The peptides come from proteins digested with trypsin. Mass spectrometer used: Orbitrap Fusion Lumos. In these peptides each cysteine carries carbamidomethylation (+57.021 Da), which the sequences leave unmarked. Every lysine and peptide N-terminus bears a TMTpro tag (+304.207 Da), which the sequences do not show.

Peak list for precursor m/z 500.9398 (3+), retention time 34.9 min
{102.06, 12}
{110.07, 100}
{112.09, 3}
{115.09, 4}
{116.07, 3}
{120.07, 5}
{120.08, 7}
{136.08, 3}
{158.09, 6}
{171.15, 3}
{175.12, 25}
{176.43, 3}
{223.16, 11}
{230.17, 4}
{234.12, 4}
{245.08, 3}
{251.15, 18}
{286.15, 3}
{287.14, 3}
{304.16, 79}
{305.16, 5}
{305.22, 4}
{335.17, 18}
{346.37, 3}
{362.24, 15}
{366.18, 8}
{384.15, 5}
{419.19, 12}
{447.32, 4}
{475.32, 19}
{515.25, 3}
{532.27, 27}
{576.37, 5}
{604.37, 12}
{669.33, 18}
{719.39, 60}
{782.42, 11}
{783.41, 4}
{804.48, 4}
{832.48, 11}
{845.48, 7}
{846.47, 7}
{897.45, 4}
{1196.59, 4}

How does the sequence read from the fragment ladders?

The uncharged mass of the precursor at m/z 500.9398 (3+) is 1499.798 Da.

In the y series, reading runs from the C-terminus and begins at water plus a proton (19.018):
y1 175.12: +156.10 = R
y2 304.16: +129.04 = E
y3 419.19: +115.03 = D
y4 532.27: +113.08 = L/I
y5 669.33: +137.06 = H
y6 782.42: +113.09 = L/I
y7 897.45: +115.03 = D
Subtracting the last y ion from MH+: 603.35 = a gap that could be L/I + W, after taking off the terminal +304.21

b series, N-terminal residue first, counted from a proton (1.007):
b1 362.24: +361.23 = G with the terminal +304.21
b2 475.32: +113.08 = L/I
b3 604.37: +129.05 = E
b4 719.39: +115.02 = D
b5 832.48: +113.09 = L/I

Peptide matched to the spectrum: GLEDLHLDER, computed mass 1499.790 Da. Caveat: nothing in these steps tells L from I.

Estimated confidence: confident
Peak labels: 102.06 = imm E, 110.07 = imm H, 112.09 = imm R-NH3, 158.09 = y1-NH3, 175.12 = y1, 223.16 = int. LH-CO, 245.08 = int. ED, 251.15 = int. LH, 286.15 = y2-H2O, 287.14 = y2-NH3, 304.16 = y2, 305.22 = whole tag, 335.17 = y5++, 362.24 = b1, 366.18 = int. DLH, 419.19 = y3, 447.32 = a2, 475.32 = b2, 515.25 = y4-NH3, 532.27 = y4, 576.37 = a3, 604.37 = b3, 669.33 = y5, 719.39 = b4, 782.42 = y6, 804.48 = a5, 832.48 = b5, 897.45 = y7